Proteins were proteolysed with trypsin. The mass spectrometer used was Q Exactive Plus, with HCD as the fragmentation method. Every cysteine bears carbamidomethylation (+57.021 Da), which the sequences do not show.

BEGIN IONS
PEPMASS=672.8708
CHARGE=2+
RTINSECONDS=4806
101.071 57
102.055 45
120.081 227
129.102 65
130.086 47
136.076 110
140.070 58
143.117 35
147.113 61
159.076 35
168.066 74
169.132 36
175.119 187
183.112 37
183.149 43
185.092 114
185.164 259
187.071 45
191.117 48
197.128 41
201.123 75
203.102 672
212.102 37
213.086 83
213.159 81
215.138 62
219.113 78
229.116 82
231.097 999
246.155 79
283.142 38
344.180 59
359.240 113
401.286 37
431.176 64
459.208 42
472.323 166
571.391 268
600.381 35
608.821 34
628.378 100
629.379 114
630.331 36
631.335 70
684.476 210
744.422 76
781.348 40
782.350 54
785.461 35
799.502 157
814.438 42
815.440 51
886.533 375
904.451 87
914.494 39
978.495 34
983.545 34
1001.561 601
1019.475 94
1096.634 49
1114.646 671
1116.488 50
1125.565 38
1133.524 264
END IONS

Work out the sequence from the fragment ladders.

At charge 2+, a precursor m/z of 672.8708 gives a neutral mass of 1343.727 Da.

y series from the C-terminal end, starting value H2O + H+ (19.018):
y1 175.119: +156.101 = R
y2 246.155: +71.036 = A
y3 359.240: +113.085 = L/I
y4 472.323: +113.083 = L/I
y5 571.391: +99.068 = V
y6 684.476: +113.085 = L/I
y7 799.502: +115.026 = D
y8 886.533: +87.031 = S
y9 1001.561: +115.028 = D
y10 1114.646: +113.085 = L/I
Spacing between the final y ion and MH+: 230.09 = a gap that fits E + T (order open)

Series: b; read from: N-terminus; start: a proton (1.007):
b2 231.097: +230.090 = a gap that fits E + T, or M + V (order open)
b3 344.180: +113.083 = L/I
b4 459.208: +115.028 = D

Result: (230.090 Da)LDSDLVLLAR, incomplete where a mass is shown. Each L may be isoleucine.

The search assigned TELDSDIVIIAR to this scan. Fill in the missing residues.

TE weighs 230.090, for the gap of 230.090.
Its calculated mass is 1343.730 Da, and the precursor gives 1343.727.

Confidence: almost certain
Matched peaks: E immonium at 102.055; y1 at 175.119; internal LD-CO at 201.123; a2 at 203.102; b2-H2O at 213.086; internal LD at 229.116; b2 at 231.097; y2 at 246.155; b3 at 344.180; y3 at 359.240; internal LDSD at 431.176; b4 at 459.208; y4 at 472.323; y5 at 571.391; y6 at 684.476; y7 at 799.502; y8 at 886.533; y9-H2O at 983.545; y9 at 1001.561; y10-H2O at 1096.634; y10 at 1114.646
Probably co-isolated: VINDCLDDLIR/2 at m/z 673.34, with b2 at 213.159; y3 at 401.286; y5 at 631.335; y6 at 744.422; y7 at 904.451; y8 at 1019.475; y9 at 1133.524